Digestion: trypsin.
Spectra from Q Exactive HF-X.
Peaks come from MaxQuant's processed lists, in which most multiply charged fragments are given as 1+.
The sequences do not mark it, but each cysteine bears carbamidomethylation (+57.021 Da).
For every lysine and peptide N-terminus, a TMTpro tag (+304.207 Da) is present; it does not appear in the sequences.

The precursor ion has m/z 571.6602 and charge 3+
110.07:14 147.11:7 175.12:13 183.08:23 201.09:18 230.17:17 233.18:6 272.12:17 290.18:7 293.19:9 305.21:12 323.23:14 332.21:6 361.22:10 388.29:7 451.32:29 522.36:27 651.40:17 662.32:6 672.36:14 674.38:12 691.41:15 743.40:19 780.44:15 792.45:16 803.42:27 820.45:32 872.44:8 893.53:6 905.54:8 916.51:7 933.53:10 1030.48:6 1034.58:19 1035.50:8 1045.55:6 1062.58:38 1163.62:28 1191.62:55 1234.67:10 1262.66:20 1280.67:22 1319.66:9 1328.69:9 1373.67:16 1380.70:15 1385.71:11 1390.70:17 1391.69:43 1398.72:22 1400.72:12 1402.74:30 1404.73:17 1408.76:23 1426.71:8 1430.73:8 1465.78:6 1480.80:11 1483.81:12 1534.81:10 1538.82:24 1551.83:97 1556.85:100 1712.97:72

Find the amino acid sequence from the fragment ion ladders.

The precursor appears at m/z 571.6602 with charge 3+; its neutral mass is 1711.959 Da.

y ladder, read from the C-terminal end, beginning with water plus a proton (19.018):
y1 451.32: +432.30 = K(+304.21)
y2 522.36: +71.04 = A
y3 651.40: +129.04 = E
y4 780.44: +129.04 = E
y5 893.53: +113.09 = L/I
Whole peptide (MH+) minus the last y ion: 819.44 = a gap of unknown composition

We read the b series from the N-terminus, starting from a proton (1.007):
b 691.41: +690.40 = a gap of unknown composition
b 820.45: +129.04 = E
b 933.53: +113.08 = L/I
b 1062.58: +129.05 = E
b 1191.62: +129.04 = E
b 1262.66: +71.04 = A
From the last b ion to the whole peptide (MH+, less water): 432.30 = K(+304.21)

Together the steps give [gap 690.40]ELEEAK, with each open stretch written as its mass. Each L may be isoleucine.

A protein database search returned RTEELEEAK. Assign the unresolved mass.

(tmtpro)-RTE accounts for the 690.40 gap (calc. 690.399).
Total: 1711.960 Da calculated, 1711.959 Da from the precursor.

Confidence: confident
Annotated peaks:
precursor: 1712.97
b7: 1191.62
b6: 1062.58
b4: 820.45
y1: 451.32
a7: 1163.62
b4-NH3: 803.42
y2: 522.36
b8: 1262.66
a6: 1034.58
y3: 651.40
a4: 792.45
b3: 691.41
y4: 780.44
b3-NH3: 674.38
whole tag: 305.21
a8: 1234.67
b5: 933.53
a5: 905.54
b5-NH3: 916.51
y5: 893.53
b6-NH3: 1045.55